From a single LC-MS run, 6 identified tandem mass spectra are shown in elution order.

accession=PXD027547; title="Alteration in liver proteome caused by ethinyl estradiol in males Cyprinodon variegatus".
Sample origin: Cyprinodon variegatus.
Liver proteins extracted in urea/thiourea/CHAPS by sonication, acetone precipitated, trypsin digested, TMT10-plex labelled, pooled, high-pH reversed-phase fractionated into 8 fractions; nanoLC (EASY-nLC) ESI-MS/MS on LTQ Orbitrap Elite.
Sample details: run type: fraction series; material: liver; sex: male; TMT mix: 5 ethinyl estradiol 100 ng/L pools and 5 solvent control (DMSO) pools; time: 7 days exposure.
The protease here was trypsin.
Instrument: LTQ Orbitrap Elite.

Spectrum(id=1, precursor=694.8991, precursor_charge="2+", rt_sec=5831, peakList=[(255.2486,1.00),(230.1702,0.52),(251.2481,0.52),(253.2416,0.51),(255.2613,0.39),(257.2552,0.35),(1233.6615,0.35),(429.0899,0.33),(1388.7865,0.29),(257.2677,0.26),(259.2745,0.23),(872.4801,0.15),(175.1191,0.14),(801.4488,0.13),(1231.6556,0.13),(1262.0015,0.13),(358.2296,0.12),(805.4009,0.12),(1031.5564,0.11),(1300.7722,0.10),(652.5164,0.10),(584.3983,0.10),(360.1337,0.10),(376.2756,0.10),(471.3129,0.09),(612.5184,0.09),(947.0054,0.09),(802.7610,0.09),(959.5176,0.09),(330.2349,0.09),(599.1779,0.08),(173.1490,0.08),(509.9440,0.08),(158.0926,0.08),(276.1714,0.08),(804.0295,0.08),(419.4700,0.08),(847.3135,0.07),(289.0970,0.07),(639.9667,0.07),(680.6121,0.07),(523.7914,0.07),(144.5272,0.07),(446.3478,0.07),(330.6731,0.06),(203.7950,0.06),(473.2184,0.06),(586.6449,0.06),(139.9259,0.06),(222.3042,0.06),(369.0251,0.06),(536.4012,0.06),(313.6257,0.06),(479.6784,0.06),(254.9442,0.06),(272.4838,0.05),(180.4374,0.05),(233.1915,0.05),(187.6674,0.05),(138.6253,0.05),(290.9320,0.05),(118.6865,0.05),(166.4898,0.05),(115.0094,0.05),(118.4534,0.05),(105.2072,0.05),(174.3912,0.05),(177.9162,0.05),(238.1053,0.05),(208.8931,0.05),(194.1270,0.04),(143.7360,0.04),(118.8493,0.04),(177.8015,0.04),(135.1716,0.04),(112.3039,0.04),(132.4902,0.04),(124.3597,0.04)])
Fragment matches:
mz,ion
175.12,y1 +R
805.40,y8
358.23,b1 +(+229.16)-Q
471.31,b2 +L
584.40,b3 +L
801.45,b5 +C(+57.02)G
872.48,b6 +A
158.09,y1-NH3
330.23,a1
1388.79,parent
230.17,intact tag
Suggested sequence: (+229.16)-QLLC(+57.02)GAAIGTR (confidence 0.90)
Theoretical neutral mass: 1387.7809 Da
Bond coverage: 6 of 10
Protein's organism: Cyprinodon variegatus

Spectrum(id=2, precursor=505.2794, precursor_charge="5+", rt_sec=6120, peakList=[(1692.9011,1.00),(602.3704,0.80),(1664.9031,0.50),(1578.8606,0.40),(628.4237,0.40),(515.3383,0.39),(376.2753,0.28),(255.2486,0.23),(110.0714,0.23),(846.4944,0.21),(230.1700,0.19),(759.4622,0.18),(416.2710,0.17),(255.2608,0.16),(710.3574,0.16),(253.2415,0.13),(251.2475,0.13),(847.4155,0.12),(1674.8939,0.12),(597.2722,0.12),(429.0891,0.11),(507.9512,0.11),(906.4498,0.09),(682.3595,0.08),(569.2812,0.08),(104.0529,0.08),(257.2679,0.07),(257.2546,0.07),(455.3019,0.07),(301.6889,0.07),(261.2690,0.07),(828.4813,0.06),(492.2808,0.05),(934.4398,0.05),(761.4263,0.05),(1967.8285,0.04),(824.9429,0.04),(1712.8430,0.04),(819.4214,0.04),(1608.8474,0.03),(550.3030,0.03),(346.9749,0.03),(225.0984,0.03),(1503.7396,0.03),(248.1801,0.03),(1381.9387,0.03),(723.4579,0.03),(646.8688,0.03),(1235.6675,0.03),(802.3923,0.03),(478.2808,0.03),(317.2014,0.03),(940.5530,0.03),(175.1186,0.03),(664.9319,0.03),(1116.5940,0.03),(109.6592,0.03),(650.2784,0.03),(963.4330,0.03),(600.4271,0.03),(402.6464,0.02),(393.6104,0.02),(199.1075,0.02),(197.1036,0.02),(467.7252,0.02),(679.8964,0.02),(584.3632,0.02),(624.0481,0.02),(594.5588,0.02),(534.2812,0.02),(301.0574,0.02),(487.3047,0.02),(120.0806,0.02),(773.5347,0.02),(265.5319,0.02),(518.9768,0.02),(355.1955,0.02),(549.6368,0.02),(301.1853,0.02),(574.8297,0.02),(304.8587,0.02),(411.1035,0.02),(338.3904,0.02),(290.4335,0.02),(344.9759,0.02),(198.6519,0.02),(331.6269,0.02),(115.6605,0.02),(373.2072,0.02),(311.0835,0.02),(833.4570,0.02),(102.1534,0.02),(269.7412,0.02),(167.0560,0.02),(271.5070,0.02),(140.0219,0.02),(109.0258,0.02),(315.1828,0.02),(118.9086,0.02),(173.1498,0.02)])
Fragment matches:
mz,ion
376.28,y1 +K(+229.16)
602.37,y3 +PE
301.69,y3^2+
317.20,b1 +(+229.16)-S
416.27,b2 +V
515.34,b3 +V
628.42,b4 +L
759.46,b5 +M
846.49,b6 +S
492.28,b7^2+ +H
761.43,b12^2+
507.95,b12^3+
1578.86,b13 +G
1692.90,b14 +N
487.30,y2-H2O
584.36,y3-H2O
828.48,b6-H2O
646.87,b10-NH3^2+
1674.89,b14-H2O
600.43,a4
1664.90,a14
197.10,int(SH-CO)
225.10,int(SH)
104.05,imm(M)
110.07,imm(H)
230.17,intact tag
Suggested sequence: (+229.16)-SVVLMSHLGRPDGNPMPEK(+229.16) (confidence 0.99)
Theoretical neutral mass: 2521.3551 Da
Bond coverage: 12 of 18

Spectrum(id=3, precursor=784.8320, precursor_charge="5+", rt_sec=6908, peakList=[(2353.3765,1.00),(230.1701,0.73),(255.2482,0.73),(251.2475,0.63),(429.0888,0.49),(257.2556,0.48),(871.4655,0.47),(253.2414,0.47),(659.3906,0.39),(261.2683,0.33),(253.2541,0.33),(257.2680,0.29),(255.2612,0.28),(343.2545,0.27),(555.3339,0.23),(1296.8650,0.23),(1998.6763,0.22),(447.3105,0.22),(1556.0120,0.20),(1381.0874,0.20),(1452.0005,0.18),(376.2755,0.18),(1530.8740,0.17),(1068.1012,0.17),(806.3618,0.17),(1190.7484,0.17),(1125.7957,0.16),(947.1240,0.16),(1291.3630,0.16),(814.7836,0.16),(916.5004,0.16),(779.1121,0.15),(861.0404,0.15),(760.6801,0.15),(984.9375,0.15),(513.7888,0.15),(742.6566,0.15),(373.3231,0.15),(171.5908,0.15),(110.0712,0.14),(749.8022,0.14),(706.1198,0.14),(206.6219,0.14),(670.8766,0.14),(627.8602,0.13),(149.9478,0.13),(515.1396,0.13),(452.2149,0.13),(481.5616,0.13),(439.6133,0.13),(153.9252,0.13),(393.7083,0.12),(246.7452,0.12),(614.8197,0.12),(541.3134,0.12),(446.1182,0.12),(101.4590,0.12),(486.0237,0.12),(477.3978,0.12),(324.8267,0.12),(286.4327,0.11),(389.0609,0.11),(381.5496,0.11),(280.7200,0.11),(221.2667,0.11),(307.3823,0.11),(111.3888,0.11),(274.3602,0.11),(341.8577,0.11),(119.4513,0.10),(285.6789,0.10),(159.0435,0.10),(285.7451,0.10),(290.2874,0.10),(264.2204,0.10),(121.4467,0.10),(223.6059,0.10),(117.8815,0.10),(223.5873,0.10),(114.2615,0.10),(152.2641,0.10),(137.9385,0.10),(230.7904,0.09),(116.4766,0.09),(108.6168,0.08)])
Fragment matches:
mz,ion
376.28,y1 +K(+229.16)
447.31,y2 +A
659.39,y4 +PD
871.47,y6 +PD
343.25,b1 +(+229.16)-I
555.33,b3 +PD
230.17,intact tag
Suggested sequence: (+229.16)-IPDPDDK(+229.16)K(+229.16)PEDWDK(+229.16)PENIPDPDAK(+229.16) (confidence 0.90)
Theoretical neutral mass: 3919.1229 Da
Bond coverage: 6 of 23

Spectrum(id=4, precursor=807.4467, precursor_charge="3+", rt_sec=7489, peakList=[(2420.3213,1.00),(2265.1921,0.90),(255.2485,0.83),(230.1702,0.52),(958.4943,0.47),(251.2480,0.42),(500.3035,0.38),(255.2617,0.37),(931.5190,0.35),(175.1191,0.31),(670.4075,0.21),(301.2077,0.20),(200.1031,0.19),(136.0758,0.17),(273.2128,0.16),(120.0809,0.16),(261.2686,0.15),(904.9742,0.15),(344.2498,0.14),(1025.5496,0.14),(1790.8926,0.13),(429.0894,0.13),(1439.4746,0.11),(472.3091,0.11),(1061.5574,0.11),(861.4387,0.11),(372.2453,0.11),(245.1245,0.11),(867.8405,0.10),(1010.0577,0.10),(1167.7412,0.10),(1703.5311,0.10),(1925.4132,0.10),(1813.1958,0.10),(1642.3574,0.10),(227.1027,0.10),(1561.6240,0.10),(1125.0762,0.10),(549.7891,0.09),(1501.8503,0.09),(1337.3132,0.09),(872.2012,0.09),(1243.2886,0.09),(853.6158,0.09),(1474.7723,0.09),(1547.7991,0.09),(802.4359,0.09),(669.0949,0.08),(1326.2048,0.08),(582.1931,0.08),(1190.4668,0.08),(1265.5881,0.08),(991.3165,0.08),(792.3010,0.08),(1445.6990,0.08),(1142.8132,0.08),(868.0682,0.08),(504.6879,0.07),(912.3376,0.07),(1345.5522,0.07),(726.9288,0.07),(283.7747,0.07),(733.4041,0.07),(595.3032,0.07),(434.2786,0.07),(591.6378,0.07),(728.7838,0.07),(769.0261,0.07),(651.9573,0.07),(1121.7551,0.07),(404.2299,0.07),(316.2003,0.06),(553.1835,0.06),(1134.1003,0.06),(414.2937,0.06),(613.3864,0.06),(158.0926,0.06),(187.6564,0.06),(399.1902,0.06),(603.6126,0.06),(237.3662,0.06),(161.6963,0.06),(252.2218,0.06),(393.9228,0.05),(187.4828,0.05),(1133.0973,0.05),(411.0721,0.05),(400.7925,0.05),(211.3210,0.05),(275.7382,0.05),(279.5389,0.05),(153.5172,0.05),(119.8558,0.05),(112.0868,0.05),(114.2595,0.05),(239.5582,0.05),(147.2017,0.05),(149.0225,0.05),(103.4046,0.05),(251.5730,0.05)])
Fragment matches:
mz,ion
175.12,y1 +R
861.44,y9
958.49,y10 +P
802.44,y16^2+
301.21,b1 +(+229.16)-A
372.25,b2 +A
500.30,b3 +Q
613.39,b4 +L
670.41,b5 +G
931.52,b8 +FGG
158.09,y1-NH3
245.12,y2-NH3
273.21,a1
344.25,a2
472.31,a3
2420.32,parent
112.09,imm(R-NH3)
120.08,imm(F)
136.08,imm(Y)
230.17,intact tag
Suggested sequence: (+229.16)-AAQLGFGGIYVRPEVGGSGLSR (confidence 0.90)
Theoretical neutral mass: 2419.3175 Da
Bond coverage: 10 of 21
Protein's organism: Cyprinodon variegatus

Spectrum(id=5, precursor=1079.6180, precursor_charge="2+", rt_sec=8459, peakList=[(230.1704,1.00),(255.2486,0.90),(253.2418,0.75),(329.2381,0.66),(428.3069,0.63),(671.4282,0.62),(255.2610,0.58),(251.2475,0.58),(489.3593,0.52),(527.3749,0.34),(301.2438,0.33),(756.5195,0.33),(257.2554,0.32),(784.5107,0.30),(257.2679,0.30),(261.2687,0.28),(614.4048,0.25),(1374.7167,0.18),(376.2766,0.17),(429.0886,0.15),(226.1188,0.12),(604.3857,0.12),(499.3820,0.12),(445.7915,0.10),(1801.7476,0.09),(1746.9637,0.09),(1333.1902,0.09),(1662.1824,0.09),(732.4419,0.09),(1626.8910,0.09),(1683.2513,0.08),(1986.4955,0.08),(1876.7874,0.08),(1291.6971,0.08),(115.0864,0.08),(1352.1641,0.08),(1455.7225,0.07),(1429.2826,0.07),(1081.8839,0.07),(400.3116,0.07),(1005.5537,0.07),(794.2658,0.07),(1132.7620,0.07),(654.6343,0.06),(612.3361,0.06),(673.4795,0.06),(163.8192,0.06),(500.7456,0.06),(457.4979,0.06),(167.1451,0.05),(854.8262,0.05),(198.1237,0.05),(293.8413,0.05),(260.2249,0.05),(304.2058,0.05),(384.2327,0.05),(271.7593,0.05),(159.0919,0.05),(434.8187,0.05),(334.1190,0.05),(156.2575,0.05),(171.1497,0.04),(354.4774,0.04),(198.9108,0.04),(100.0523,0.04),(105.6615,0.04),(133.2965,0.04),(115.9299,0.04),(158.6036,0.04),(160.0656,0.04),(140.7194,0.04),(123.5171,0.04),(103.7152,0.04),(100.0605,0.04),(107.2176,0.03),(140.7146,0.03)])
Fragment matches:
mz,ion
376.28,y1 +K(+229.16)
489.36,y2 +L
604.39,y3 +D
732.44,y4 +Q
1005.55,y6 +SW
1374.72,y10
329.24,b1 +(+229.16)-V
428.31,b2 +V
527.37,b3 +V
614.40,b4 +S
671.43,b5 +G
784.51,b6 +L
301.24,a1
400.31,a2
499.38,a3
756.52,a6
159.09,imm(W)
230.17,intact tag
Suggested sequence: (+229.16)-VVVSGLPQSGSWQDLK(+229.16) (confidence 0.99)
Theoretical neutral mass: 2157.2199 Da
Bond coverage: 11 of 15

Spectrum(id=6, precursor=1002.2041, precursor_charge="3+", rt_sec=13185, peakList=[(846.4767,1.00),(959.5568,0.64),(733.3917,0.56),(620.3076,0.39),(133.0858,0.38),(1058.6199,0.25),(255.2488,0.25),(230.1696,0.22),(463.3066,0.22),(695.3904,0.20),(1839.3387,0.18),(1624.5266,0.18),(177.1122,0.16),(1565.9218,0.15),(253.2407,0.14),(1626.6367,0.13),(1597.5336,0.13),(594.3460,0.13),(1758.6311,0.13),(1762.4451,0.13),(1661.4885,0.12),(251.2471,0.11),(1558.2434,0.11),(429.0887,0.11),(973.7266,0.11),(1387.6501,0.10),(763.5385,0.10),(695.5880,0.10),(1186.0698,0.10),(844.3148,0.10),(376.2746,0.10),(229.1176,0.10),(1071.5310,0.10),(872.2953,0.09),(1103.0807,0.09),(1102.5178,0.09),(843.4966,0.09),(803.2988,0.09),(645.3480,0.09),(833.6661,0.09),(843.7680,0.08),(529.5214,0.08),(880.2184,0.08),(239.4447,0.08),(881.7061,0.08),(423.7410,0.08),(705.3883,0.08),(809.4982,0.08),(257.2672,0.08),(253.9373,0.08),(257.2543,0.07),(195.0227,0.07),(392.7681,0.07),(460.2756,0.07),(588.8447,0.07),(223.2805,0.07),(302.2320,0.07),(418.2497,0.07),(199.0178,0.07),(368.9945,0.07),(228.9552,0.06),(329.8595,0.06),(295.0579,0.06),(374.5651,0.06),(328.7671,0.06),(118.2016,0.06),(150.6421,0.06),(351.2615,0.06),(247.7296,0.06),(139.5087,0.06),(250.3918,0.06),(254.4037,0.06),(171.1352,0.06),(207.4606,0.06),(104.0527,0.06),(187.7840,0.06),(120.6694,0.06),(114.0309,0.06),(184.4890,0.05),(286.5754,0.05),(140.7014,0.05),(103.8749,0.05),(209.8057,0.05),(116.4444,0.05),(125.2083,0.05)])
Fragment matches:
mz,ion
376.27,y1 +K(+229.16)
463.31,y2 +S
594.35,y3 +M
695.39,y4 +T
418.25,b2 +(+229.16)-TS
620.31,b4 +SD
733.39,b5 +L
846.48,b6 +L
959.56,b7 +L
1058.62,b8 +V
104.05,imm(M)
230.17,intact tag
Suggested sequence: (+229.16)-TSSDLLLVMSNLYSLDAGSLTMSK(+229.16) (confidence 0.90)
Theoretical neutral mass: 3003.5914 Da
Bond coverage: 10 of 23